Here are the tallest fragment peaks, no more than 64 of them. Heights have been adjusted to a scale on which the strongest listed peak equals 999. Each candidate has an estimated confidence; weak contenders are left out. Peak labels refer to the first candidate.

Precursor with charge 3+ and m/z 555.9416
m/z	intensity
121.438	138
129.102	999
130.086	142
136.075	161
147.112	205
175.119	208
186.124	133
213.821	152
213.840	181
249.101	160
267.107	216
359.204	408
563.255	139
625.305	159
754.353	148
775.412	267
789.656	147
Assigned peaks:
y1 +R	175.119
y3 +PS	359.204
y5 +HE	625.305
y6 +E	754.353
b4	563.255
b6 +IV	775.412
imm. Y	136.075
Candidate: DRYQIVHEHEPSR (prob. 0.99)
Molecular formula: C71H108N24O23
Precursor mass error: +0.6 ppm
Explained intensity: 38%
Neutral mass: 1664.803 Da
Stretches of unproven order: D1-Q4, I5-V6, H9-E10, P11-S12

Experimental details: The sample was prepared from Hyphomicrobium sp. MC8b. Conditions of this sample: strain: MC8b; material: cells; medium: mineral minimal medium; time: exponential phase; genome: PRJEB40967. Digested with trypsin. Source instrument: Q Exactive HF.